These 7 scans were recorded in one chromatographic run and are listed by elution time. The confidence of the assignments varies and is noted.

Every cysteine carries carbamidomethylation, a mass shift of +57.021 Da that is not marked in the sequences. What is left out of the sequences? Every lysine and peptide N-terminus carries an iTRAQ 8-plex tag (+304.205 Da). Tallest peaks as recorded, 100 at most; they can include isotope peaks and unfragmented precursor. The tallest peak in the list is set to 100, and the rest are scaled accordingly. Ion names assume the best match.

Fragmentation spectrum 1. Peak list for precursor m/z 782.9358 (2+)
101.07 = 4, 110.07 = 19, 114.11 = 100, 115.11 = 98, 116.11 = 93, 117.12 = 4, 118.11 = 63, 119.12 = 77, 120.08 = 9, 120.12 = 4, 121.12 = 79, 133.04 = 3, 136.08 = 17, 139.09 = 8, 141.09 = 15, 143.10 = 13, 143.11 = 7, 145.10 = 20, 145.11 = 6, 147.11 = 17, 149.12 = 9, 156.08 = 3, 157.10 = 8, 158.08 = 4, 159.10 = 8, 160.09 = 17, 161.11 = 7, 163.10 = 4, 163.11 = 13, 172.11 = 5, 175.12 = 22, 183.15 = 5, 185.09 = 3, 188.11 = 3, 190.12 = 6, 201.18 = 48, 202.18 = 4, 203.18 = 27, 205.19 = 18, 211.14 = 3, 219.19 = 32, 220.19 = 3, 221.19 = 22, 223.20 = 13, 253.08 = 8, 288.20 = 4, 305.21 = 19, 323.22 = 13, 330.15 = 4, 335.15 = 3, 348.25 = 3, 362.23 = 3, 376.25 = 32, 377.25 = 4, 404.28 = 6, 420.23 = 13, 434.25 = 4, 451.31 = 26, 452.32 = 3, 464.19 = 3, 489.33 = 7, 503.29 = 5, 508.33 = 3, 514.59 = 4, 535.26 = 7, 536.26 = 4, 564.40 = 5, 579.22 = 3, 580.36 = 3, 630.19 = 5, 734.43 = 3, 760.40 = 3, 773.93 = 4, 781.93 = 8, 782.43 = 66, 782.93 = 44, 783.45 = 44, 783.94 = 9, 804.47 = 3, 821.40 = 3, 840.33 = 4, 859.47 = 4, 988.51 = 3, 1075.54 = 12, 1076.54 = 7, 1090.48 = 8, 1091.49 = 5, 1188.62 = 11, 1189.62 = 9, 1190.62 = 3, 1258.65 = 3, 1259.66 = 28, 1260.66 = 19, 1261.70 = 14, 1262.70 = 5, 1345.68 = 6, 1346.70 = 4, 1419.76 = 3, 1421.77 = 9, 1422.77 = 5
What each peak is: y1 at 175.12 | y2 at 288.20 | y4 at 503.29 | y6 at 760.40 | y7 at 859.47 | y8 at 988.51 | y9 at 1075.54 | y10 at 1188.62 | b1 at 376.25 | b2 at 489.33 | b5 at 804.47 | b9-H2O at 1258.65 | b9-NH3 at 1259.66 | a1 at 348.25 | p-NH3^2 at 773.93 | p^2 at 782.43 | imm Q at 101.07 | reporter ion at 114.11 | reporter ion at 115.11 | reporter ion at 116.11 | reporter ion at 117.12 | reporter ion at 118.11 | reporter ion at 119.12 | reporter ion at 120.12 | reporter ion at 121.12 | b1 iso1 at 377.25 | p^2 iso1 at 782.93 | y9 iso1 at 1076.54 | y10 iso1 at 1189.62 | y10 iso2 at 1190.62 | b9-NH3 iso1 at 1260.66
Likeliest peptide: AISEVQENTLR at M+1
Estimated confidence: 0.99
Chemical formula: C59[13C]7H114N19[15N]O23 | Measured neutral mass: 1563.857 Da (M+1 peak)

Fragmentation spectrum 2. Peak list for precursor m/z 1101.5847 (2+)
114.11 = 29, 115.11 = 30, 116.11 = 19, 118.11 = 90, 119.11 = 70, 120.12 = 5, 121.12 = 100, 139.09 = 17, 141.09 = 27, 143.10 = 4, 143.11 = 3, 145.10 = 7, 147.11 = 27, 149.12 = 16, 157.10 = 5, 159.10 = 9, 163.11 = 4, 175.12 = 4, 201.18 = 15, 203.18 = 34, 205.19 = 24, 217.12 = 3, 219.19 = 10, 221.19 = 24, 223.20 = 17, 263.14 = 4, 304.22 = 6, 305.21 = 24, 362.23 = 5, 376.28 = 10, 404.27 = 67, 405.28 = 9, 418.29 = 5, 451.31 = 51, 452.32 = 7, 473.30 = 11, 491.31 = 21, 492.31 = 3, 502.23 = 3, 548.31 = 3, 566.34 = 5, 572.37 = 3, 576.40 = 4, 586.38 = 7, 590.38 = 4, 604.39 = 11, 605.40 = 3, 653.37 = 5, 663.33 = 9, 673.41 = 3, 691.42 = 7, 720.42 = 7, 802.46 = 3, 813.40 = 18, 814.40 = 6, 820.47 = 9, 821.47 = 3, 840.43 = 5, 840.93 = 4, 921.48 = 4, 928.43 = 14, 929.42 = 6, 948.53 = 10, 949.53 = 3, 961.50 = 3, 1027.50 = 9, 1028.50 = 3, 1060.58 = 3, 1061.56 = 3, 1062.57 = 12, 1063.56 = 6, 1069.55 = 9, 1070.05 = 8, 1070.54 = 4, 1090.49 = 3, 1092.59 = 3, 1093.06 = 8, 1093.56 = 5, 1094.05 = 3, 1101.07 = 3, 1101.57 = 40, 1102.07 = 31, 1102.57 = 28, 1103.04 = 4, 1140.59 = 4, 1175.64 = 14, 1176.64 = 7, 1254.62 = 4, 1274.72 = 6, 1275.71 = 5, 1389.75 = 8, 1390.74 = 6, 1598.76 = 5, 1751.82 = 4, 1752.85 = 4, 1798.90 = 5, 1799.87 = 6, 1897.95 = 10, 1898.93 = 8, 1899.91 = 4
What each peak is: y1 at 451.31 | y2 at 566.34 | y3 at 653.37 | y4 at 813.40 | y5 at 928.43 | y6 at 1027.50 | y7 at 1140.59 | y8 at 1254.62 | y11 at 1598.76 | y13 at 1798.90 | b1 at 404.27 | b2 at 491.31 | b3 at 604.39 | b4 at 691.42 | b5 at 820.47 | b6 at 948.53 | b7 at 1062.57 | b8 at 1175.64 | b9 at 1274.72 | b10 at 1389.75 | b13 at 1751.82 | b2-H2O at 473.30 | b3-H2O at 586.38 | b4-H2O at 673.41 | b5-H2O at 802.46 | a1 at 376.28 | a3 at 576.40 | p-H2O^2 at 1092.59 | p-NH3^2 at 1093.06 | p^2 at 1101.57 | reporter ion at 114.11 | reporter ion at 115.11 | reporter ion at 116.11 | reporter ion at 118.11 | reporter ion at 119.11 | reporter ion at 120.12 | reporter ion at 121.12 | b1 iso1 at 405.28 | y1 iso1 at 452.32 | b2 iso1 at 492.31 | b3 iso1 at 605.40 | y4 iso1 at 814.40 | b5 iso1 at 821.47 | b6 iso1 at 949.53 | y6 iso1 at 1028.50 | p-NH3^2 iso1 at 1093.56 | p^2 iso1 at 1102.07 | p^2 iso2 at 1102.57 | b8 iso1 at 1176.64 | b10 iso1 at 1390.74
Likeliest peptide: VSLSEQNLVDCSDK
Estimated confidence: 0.99
Chemical formula: C78[13C]14H156N24[15N]2O33S | Precursor error: +4.1 ppm | Measured neutral mass: 2201.155 Da | Termini: one end was not made by the enzyme

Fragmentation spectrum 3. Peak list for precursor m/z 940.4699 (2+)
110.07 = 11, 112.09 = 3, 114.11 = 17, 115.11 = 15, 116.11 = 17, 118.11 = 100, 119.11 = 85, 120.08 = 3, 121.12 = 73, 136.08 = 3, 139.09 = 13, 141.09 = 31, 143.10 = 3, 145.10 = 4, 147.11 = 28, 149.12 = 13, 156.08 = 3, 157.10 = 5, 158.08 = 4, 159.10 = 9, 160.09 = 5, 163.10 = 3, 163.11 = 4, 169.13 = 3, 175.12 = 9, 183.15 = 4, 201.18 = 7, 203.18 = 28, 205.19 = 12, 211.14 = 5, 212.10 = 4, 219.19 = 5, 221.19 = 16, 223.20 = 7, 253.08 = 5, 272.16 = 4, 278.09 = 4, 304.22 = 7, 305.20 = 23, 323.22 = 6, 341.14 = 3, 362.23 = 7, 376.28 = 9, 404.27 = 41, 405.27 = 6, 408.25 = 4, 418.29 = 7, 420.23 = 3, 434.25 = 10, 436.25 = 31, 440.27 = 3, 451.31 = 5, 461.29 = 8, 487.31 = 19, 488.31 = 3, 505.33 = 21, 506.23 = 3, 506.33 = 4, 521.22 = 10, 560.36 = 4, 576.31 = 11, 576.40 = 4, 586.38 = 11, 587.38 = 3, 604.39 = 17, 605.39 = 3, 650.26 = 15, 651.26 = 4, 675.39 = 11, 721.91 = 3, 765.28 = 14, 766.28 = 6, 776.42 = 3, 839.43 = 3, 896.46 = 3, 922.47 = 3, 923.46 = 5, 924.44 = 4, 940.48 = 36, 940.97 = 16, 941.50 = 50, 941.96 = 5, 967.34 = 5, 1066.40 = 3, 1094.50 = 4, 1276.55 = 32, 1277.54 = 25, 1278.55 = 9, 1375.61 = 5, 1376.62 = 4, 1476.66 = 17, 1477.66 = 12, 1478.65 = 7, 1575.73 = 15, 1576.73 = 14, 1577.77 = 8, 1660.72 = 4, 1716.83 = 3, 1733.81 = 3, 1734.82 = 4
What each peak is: y4 at 521.22 | y5 at 650.26 | y6 at 765.28 | y8 at 967.34 | y9 at 1066.40 | y11 at 1276.55 | y12 at 1375.61 | y13 at 1476.66 | b1 at 404.27 | b2 at 505.33 | b3 at 604.39 | b2-H2O at 487.31 | b3-H2O at 586.38 | a1 at 376.28 | a3 at 576.40 | imm R-NH3 at 112.09 | reporter ion at 114.11 | reporter ion at 115.11 | reporter ion at 116.11 | reporter ion at 118.11 | reporter ion at 119.11 | reporter ion at 121.12 | b1 iso1 at 405.27 | b2 iso1 at 506.33 | b3-H2O iso1 at 587.38 | b3 iso1 at 605.39 | y5 iso1 at 651.26 | y6 iso1 at 766.28 | y11 iso1 at 1277.54 | y11 iso2 at 1278.55 | y13 iso1 at 1477.66
Likeliest peptide: VTVPIVSDDECRDA
Estimated confidence: 0.99
Chemical formula: C71[13C]7H130N21[15N]O29S | Precursor error: -2.5 ppm | Measured neutral mass: 1878.925 Da | Termini: one end was not made by the enzyme

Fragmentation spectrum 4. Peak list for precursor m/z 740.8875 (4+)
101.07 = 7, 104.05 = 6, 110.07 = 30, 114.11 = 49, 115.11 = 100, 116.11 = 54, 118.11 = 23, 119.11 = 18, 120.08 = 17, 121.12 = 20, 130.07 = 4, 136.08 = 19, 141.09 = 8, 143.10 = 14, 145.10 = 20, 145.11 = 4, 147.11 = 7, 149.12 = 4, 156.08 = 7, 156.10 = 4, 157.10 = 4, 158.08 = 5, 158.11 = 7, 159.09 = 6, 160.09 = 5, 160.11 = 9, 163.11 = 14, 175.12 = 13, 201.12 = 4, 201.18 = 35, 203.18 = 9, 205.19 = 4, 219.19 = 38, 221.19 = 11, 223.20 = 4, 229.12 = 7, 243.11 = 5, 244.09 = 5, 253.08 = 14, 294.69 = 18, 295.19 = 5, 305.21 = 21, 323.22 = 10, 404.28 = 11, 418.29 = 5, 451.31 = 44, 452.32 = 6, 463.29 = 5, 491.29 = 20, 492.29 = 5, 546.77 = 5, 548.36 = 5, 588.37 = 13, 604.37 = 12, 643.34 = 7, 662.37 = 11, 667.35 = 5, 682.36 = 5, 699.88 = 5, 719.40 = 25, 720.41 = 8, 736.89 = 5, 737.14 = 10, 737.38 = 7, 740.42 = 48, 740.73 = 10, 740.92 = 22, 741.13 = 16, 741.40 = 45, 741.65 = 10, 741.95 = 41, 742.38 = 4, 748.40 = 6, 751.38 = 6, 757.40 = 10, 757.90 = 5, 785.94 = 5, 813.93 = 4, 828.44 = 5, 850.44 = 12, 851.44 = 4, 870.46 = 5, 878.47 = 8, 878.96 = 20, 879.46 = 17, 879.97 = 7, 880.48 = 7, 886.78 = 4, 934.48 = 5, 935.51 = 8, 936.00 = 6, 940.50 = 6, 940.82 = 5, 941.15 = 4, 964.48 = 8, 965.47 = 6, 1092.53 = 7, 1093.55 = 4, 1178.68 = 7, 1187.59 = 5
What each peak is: y1 at 451.31 | y2 at 588.37 | y2^2 at 294.69 | y7^2 at 785.94 | y8^2 at 850.44 | b1 at 491.29 | b2 at 604.37 | b3 at 719.40 | a1 at 463.29 | imm Q at 101.07 | imm H at 110.07 | imm Y at 136.08 | imm W at 159.09 | reporter ion at 114.11 | reporter ion at 115.11 | reporter ion at 116.11 | reporter ion at 118.11 | reporter ion at 119.11 | reporter ion at 121.12 | y2^2 iso1 at 295.19 | y1 iso1 at 452.32 | b1 iso1 at 492.29 | b3 iso1 at 720.41
Likeliest peptide: WLDN[Deamidated]N[Deamidated]QLAEKEEYEHK
Estimated confidence: 0.25
Other possibilities: WLDNN[Deamidated]Q[Deamidated]LAEKEEYEHK [0.10]; WLDNN[Deamidated]QLAEKEEYEHK at M+1 [0.10]; WLDN[Deamidated]NQ[Deamidated]LAEKEEYEHK [0.05]
Measured neutral mass: 2959.521 Da

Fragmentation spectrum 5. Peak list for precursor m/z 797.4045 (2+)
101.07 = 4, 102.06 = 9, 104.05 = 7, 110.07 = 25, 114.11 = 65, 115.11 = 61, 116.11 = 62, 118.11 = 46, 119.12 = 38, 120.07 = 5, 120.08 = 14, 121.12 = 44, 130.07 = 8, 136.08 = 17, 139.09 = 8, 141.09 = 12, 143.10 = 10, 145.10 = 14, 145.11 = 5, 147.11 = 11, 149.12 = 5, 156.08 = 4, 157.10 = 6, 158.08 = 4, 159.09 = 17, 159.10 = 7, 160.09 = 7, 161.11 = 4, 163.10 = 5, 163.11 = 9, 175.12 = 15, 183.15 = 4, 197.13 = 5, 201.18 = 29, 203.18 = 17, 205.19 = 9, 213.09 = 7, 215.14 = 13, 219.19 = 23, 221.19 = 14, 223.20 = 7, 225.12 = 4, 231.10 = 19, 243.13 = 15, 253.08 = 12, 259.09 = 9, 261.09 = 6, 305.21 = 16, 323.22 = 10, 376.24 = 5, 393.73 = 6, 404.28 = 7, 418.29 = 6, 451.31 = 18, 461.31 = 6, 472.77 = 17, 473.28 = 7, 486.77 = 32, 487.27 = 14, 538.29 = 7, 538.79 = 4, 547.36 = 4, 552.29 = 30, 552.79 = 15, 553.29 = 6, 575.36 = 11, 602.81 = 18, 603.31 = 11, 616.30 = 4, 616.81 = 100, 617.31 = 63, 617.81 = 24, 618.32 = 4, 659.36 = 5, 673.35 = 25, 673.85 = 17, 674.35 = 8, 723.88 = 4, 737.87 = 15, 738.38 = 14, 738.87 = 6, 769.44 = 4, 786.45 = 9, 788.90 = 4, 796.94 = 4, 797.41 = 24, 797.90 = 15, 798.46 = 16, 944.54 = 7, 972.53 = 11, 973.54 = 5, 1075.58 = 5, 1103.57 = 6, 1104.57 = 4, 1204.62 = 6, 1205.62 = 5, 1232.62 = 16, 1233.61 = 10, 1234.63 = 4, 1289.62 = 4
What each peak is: b1 at 461.31 | b2 at 575.36 | b5 at 786.45 | b5^2 at 393.73 | b6 at 972.53 | b6^2 at 486.77 | b7 at 1103.57 | b7^2 at 552.29 | b8 at 1232.62 | b8^2 at 616.81 | b9^2 at 673.35 | b10^2 at 737.87 | y1-H2O at 102.06 | y2-H2O at 231.10 | a2 at 547.36 | a6 at 944.54 | a8 at 1204.62 | p^2 at 797.41 | imm M at 104.05 | imm W at 159.09 | reporter ion at 114.11 | reporter ion at 115.11 | reporter ion at 116.11 | reporter ion at 118.11 | reporter ion at 119.12 | reporter ion at 121.12 | b6^2 iso1 at 487.27 | b7^2 iso1 at 552.79 | b7^2 iso2 at 553.29 | b8^2 iso1 at 617.31 | b8^2 iso2 at 617.81 | b8^2 iso3 at 618.32 | b9^2 iso1 at 673.85 | b9^2 iso2 at 674.35 | b10^2 iso1 at 738.38 | p^2 iso1 at 797.90 | b6 iso1 at 973.54 | b7 iso1 at 1104.57 | a8 iso1 at 1205.62
Likeliest peptide: RNPGGWMELET
Estimated confidence: 0.99
Chemical formula: C62[13C]7H108N19[15N]O21S | Precursor error: +1.3 ppm | Measured neutral mass: 1592.794 Da | Termini: one end was not made by the enzyme

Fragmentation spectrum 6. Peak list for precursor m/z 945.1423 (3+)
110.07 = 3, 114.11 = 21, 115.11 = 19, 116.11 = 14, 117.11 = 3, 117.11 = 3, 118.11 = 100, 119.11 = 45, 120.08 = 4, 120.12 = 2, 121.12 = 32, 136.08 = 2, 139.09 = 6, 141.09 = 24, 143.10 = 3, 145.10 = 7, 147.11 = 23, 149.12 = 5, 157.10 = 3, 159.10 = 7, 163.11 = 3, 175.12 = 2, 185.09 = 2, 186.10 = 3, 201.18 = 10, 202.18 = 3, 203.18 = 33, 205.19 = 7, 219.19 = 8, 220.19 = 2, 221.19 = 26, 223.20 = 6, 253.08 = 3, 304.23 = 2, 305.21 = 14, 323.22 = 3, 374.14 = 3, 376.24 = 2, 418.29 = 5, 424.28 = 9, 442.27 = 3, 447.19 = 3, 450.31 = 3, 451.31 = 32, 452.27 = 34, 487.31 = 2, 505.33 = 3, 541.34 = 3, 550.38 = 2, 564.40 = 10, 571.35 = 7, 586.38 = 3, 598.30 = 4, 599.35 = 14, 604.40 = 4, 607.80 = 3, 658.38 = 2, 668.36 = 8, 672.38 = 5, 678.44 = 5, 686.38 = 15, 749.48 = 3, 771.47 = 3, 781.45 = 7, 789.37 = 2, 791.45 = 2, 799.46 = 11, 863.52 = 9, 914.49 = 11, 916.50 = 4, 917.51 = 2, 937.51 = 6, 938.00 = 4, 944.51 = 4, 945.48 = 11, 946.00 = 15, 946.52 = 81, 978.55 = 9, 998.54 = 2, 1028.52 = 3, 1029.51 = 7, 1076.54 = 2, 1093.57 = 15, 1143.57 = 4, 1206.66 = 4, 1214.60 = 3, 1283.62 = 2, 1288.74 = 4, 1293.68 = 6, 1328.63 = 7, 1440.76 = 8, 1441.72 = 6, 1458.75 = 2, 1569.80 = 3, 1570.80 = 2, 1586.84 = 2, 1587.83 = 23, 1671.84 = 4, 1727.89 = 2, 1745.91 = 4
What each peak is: y1 at 451.31 | y2 at 550.38 | y6 at 998.54 | b1 at 442.27 | b2 at 541.34 | b3 at 672.38 | b5 at 916.50 | imm H at 110.07 | reporter ion at 114.11 | reporter ion at 115.11 | reporter ion at 116.11 | reporter ion at 117.11 | reporter ion at 117.11 | reporter ion at 118.11 | reporter ion at 119.11 | reporter ion at 120.12 | reporter ion at 121.12 | b5 iso1 at 917.51
Likeliest peptide: HVMPFPEM[Oxidation]PSFDVTESMVK at M+1
Estimated confidence: 0.50
Other possibilities: HVMPFPEMPSFDVTESM[Oxidation]VK at M+1 [0.20]
Measured neutral mass: 2832.405 Da (M+1 peak)

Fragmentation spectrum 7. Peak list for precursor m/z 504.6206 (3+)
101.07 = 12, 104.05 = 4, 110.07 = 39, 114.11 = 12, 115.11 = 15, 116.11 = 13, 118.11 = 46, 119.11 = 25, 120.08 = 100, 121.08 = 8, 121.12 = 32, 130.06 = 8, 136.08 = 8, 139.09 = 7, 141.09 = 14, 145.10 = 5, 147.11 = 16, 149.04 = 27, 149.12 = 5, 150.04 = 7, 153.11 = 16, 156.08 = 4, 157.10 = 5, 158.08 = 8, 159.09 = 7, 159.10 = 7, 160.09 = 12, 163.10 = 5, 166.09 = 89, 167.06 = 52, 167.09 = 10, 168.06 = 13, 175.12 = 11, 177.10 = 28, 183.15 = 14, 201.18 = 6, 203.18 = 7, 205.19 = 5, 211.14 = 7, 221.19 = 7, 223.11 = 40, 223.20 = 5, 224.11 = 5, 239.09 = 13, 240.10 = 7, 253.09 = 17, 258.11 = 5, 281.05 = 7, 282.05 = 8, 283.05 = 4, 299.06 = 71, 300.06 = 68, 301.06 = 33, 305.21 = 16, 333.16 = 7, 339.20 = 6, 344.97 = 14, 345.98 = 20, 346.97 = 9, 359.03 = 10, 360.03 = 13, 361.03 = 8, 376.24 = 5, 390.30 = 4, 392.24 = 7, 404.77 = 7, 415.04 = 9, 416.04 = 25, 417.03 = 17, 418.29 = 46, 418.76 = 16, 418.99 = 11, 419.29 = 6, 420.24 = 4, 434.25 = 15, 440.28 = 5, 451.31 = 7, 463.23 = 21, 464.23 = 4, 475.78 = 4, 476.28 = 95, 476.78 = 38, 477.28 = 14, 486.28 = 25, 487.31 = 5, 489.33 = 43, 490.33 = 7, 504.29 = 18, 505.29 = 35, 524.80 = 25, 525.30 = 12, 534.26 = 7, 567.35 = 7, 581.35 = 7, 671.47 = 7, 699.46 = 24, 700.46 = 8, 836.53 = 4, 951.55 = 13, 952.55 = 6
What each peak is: y1 at 166.09 | y2 at 223.11 | b1 at 418.29 | b2 at 489.33 | b4 at 699.46 | b5 at 836.53 | b5^2 at 418.76 | b6 at 951.55 | b6^2 at 476.28 | b7^2 at 524.80 | b8^2 at 581.35 | y3-H2O at 333.16 | a1 at 390.30 | a4 at 671.47 | PLQ internal at 339.20 | PLHD internal at 463.23 | imm Q at 101.07 | imm H at 110.07 | reporter ion at 114.11 | reporter ion at 115.11 | reporter ion at 116.11 | reporter ion at 118.11 | reporter ion at 119.11 | reporter ion at 121.12 | y1 iso1 at 167.09 | y2 iso1 at 224.11 | b1 iso1 at 419.29 | PLHD internal iso1 at 464.23 | b6^2 iso1 at 476.78 | b6^2 iso2 at 477.28 | b2 iso1 at 490.33 | b7^2 iso1 at 525.30 | b4 iso1 at 700.46 | b6 iso1 at 952.55
Likeliest peptide: LAPLHDPLQGF
Estimated confidence: 0.99
Chemical formula: C64[13C]7H110N17[15N]O18 | Precursor error: -3.4 ppm | Measured neutral mass: 1510.840 Da | Termini: one end was not made by the enzyme

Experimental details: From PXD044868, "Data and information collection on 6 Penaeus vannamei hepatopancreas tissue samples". organism=Penaeus vannamei. The sample: material: hepatopancreas; treatment: white spot syndrome virus infection; time: 12 h post infection. Proteolytic enzyme: trypsin. The data come from Q Exactive HF.